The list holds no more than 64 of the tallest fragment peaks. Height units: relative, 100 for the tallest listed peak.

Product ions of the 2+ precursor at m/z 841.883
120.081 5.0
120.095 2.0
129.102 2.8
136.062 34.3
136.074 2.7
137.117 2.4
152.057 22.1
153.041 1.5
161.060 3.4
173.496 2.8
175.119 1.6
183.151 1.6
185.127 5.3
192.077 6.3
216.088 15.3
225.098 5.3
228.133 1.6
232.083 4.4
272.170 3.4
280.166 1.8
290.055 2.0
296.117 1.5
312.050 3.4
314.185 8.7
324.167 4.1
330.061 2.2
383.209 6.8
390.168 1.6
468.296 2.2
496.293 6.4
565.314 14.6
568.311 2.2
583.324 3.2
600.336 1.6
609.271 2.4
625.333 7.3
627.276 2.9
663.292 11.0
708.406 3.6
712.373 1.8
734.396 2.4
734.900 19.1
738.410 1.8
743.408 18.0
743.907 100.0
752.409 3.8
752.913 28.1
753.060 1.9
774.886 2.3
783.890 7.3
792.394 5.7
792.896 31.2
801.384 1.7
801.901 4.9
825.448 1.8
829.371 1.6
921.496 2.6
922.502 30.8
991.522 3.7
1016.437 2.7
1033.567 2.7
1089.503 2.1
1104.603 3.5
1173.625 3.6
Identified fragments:
ion	m/z
y1	185.13
y5	568.31
y6	625.33
y7	738.41
y8	825.45
y9	922.50
y10	1089.50
b2	314.19
y10-H3PO4	991.52
y11-H3PO4	1104.60
b3-H3PO4	383.21
b4-H3PO4	496.29
b5-H3PO4	663.29
p-H3PO4^2+	792.90
F immonium	120.08
Best hit: R[Label:13C(6)15N(4)]FS[Phospho]LS[Phospho]PSLGPQASR[Label:13C(6)15N(4)] [0.98]
Molecular formula: C53[13C]12H109N13[15N]8O26P2; Calculated mass: 1681.7493 Da; Taxon: Homo sapiens; Observed mass: 1681.751 Da

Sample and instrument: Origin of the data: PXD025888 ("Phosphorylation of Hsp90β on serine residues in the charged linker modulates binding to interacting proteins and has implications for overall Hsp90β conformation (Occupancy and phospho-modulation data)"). Biological source: Homo sapiens. For these measurements the instrument was Orbitrap Fusion.